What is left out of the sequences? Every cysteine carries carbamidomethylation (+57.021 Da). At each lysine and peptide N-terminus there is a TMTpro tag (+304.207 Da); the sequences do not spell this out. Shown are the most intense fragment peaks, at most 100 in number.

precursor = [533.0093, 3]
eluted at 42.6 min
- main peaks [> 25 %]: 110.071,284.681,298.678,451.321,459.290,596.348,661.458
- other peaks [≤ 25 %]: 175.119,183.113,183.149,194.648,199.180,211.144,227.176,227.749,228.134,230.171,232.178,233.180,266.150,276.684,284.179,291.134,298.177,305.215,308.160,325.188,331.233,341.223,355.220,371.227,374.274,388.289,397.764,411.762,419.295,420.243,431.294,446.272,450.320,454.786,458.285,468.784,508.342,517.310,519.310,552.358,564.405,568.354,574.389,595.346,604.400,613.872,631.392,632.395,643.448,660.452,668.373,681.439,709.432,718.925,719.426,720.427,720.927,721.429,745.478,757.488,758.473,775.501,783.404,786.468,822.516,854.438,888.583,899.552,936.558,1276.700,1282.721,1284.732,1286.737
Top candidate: PGHIINPIK
Estimated confidence: 99%
Next best: none close
Precursor error: +3.3 ppm
Taxon: Homo sapiens
Precursor neutral mass: 1596.006 Da
Residues whose order the peaks leave open: P1-G2
Matched peaks:
immonium H: 110.071
internal PI-CO: 183.149
internal II-CO: 199.180
internal PI: 211.144
internal II: 227.176
internal IN: 228.134
b3^2: 298.678
cleaved tag: 305.215
internal INP: 325.188
y3^2: 331.233
b4^2: 355.220
a1: 374.274
b5^2: 411.762
a2: 431.294
y1: 451.321
b2: 459.290
b6^2: 468.784
b7^2: 517.310
y2: 564.405
a3: 568.354
b3: 596.348
y3-H2O: 643.448
y3: 661.458
a4: 681.439
b4: 709.432
y4-H2O: 757.488
y4-NH3: 758.473
y4: 775.501
b5: 822.516
y5: 888.583
b6: 936.558

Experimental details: The biological material was derived from Homo sapiens. Sample conditions: material: cells. Digest: trypsin. Fragmentation mode: HCD.